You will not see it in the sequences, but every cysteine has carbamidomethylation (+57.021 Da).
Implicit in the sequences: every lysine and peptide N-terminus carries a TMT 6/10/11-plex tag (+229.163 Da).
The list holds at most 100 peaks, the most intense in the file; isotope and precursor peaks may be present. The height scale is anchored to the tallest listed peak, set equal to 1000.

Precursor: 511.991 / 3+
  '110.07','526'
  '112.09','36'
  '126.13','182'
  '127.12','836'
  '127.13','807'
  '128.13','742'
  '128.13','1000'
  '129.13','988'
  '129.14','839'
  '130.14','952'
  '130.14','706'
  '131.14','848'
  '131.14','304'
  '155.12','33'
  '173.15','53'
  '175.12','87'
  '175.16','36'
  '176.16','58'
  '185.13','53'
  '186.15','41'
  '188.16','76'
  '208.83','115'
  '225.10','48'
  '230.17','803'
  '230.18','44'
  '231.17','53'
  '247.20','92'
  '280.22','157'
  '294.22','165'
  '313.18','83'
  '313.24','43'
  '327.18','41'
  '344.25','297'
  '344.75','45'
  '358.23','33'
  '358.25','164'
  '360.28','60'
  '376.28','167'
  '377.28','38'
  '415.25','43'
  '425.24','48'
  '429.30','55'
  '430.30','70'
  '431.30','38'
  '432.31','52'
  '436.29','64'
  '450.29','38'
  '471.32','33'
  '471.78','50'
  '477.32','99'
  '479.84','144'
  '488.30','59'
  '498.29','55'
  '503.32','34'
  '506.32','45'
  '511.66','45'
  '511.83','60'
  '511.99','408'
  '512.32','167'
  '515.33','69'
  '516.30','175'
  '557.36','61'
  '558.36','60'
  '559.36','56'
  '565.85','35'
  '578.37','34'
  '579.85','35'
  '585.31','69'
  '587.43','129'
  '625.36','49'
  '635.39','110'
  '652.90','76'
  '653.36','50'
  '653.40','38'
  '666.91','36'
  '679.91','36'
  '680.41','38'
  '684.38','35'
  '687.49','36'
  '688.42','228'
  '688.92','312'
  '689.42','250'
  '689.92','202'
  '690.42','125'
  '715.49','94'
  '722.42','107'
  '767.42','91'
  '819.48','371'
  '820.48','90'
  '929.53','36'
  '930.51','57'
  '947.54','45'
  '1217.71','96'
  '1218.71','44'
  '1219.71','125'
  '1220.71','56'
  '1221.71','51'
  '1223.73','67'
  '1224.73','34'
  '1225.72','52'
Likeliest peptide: KQPSGTTK
Estimated probability: 99%
Close rivals: none
Chemical formula: C59[13C]12H123N14[15N]3O19; Matched intensity: 68%; Backbone bonds with an ion: 7 of 7; Protein's organism: Homo sapiens
Fragment matches: reporter ion (128.13); reporter ion (129.13); reporter ion (130.14); reporter ion (131.14); reporter ion (129.14); reporter ion (127.12); reporter ion (127.13); intact tag (230.17); reporter ion (128.13); reporter ion (130.14); precursor^3+ (511.99); y_6 (819.48); reporter ion (131.14); reporter ion (126.13); y_1 (376.28); precursor^3+ isotope (512.32); b_1^2+ (294.22); b_2^2+ (358.25); b_1 (587.43); y_4 (635.39); y_5 (722.42); y_2 (477.32); b_2 (715.49); y_6 isotope (820.48); y_7-NH3 (930.51); intact tag isotope (231.17); precursor-NH3^3+ (506.32); y_7 (947.54); b_4^2+ (450.29); y_1 isotope (377.28); a_2 (687.49); y_7-H2O (929.53); b_7^2+ (579.85); y_3 (578.37)

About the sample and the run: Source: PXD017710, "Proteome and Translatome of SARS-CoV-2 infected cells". The biological material was derived from Homo sapiens. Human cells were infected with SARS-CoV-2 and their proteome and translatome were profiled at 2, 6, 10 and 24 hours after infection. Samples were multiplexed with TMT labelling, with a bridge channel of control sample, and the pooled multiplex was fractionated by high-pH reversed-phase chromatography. The sample: run type: fraction series; material: cells; fraction: 7. Digest: trypsin. Fragmentation: HCD; instrument: Q Exactive HF.